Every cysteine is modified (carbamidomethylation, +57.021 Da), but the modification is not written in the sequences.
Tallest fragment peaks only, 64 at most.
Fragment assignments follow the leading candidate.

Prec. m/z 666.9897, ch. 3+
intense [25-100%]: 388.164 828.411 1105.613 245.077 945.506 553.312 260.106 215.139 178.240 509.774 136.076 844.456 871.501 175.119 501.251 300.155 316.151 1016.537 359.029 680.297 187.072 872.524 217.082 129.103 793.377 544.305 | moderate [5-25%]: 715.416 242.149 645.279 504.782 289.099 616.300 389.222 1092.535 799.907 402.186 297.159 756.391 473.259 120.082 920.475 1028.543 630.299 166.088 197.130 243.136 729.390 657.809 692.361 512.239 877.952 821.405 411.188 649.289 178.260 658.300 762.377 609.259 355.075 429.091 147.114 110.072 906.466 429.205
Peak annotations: y1 +R at 175.12, y8 at 871.50, y9++ +H at 504.78, y10 +P at 1105.61, y10++ at 553.31, y12++ +YD at 692.36, y14++ +GA at 756.39, y15++ +S at 799.91, y16++ +G at 828.41, y17++ +V at 877.95, b2 +DE at 245.08, y10-H2O++ at 544.31, a2 at 217.08, a3 at 316.15, H immonium at 110.07, Y immonium at 136.08
Assignment: DEVGSGAYDPHGIVQEAVR, near certain
PTMs: none
Formula: C85H131N25O31
Theoretical neutral mass: 1997.9443 Da
Intensity explained: 32%
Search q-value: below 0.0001
Order taken from the database: D1-E2, G6-A7, Y8-D9, G12-V18
Another precursor seems to contribute: EIGELIADAM(ox)EK/2 at m/z 667.82, with y1 at 147.11, b2 at 243.14, b3 at 300.16, y5 at 609.26, y6 at 680.30, y7 at 793.38, y8 at 906.47

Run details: The biological source of the sample is Moorella thermoacetica ATCC 39073. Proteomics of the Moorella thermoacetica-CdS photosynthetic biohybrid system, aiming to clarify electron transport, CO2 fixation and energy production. Conditions of this sample: strain: ATCC 39073. Digestion enzyme: trypsin. How were the spectra acquired? On Orbitrap Fusion Lumos, using HCD.